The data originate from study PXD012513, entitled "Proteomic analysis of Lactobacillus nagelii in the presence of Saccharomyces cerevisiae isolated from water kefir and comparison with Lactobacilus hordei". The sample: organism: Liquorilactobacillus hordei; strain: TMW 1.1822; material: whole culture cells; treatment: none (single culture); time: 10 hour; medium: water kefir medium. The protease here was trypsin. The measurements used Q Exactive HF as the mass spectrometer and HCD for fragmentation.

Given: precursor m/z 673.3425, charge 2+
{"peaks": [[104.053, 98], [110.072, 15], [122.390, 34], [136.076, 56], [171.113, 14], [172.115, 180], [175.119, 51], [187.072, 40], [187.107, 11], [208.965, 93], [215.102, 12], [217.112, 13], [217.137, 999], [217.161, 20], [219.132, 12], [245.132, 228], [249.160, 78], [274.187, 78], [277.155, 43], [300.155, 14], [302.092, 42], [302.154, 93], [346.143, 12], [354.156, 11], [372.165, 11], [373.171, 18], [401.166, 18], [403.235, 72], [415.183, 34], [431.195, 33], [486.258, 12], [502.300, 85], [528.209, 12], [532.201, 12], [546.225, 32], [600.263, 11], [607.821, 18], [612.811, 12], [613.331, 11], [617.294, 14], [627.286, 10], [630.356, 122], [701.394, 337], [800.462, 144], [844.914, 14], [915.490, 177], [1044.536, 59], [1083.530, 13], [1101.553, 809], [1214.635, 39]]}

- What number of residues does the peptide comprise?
  12 amino acid residues.

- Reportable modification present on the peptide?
  No reportable modification.

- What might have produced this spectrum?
  1. MIGEDVAQVEVR (99%)

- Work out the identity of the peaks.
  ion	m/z
y1	175.119
y2	274.187
y3	403.235
y4	502.300
y5	630.356
y6	701.394
y7	800.462
y8	915.490
y9	1044.536
y10	1101.553
y11	1214.635
y11^2+	607.821
b2	245.132
b3	302.154
b4	431.195
b5	546.225
y5-NH3	613.331
b5-H2O	528.209
b6-H2O	627.286
a2	217.137
int(IG)	171.113
int(GE)	187.072
int(DV-CO)	187.107
int(DV)	215.102
int(IGE)	300.155
int(GEDV)	401.166
int(IGED)	415.183
Imm-M	104.053

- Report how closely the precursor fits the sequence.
  Error -0.2 ppm vs. calculated m/z 673.3427.

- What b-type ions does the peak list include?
  b2, b3, b4 and b5.

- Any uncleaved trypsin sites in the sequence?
  It has none.

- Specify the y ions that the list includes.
  y1, y2, y3, y4, y5, y6, y7, y8, y9, y10 and y11.